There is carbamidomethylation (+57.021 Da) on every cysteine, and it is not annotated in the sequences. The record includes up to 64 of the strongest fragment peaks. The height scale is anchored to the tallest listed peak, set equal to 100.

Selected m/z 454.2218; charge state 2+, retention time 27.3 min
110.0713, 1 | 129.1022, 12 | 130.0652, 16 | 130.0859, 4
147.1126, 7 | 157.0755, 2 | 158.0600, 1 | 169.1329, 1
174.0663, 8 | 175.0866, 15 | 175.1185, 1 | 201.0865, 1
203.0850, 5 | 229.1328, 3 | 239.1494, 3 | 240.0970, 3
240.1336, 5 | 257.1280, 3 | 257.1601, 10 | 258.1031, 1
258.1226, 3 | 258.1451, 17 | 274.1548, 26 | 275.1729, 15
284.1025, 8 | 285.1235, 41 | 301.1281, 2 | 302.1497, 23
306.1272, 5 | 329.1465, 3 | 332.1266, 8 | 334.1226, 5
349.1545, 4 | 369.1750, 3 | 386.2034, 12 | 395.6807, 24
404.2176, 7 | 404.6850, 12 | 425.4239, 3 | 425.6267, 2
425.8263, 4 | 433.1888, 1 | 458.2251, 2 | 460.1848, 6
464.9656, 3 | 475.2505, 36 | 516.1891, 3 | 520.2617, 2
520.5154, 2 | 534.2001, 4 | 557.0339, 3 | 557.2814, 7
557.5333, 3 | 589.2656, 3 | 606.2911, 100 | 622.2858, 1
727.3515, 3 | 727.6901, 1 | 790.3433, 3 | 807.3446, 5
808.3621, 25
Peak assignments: 129.1022 = y1-H2O, 130.0859 = y1-NH3, 147.1126 = y1, 201.0865 = internal AE, 203.0850 = internal MA, 257.1601 = y2-H2O, 258.1451 = y2-NH3, 274.1548 = a2, 275.1729 = y2, 302.1497 = b2, 306.1272 = internal W(ox)M-CO, 329.1465 = internal AEQ, 332.1266 = internal MAE, 334.1226 = internal W(ox)M, 386.2034 = y3-H2O, 395.6807 = y6-H2O 2+, 404.2176 = y3, 404.6850 = y6 2+, 433.1888 = b3, 458.2251 = y4-NH3, 460.1848 = internal MAEQ, 475.2505 = y4, 534.2001 = internal W(ox)MAE, 589.2656 = y5-NH3, 606.2911 = y5, 790.3433 = y6-H2O, 808.3621 = y6
Peptide call: VW(ox)MAEQK
Conf.: 0.95
Other candidates: VWM(ox)AEQK (0.05)
Monoisotopic mass: 906.4269 Da
Precursor mass error: +2.3 ppm
Explained intensity: 69%
Cleavages seen: 6 of 6
From protein: Corepressor interacting with RBPJ 1 (CIR1, Q86X95)
Residues: 25-31
Residues the ladder does not order: none

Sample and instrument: The sample was obtained from Homo sapiens. Cleaved with trypsin. Fragmentation method: HCD.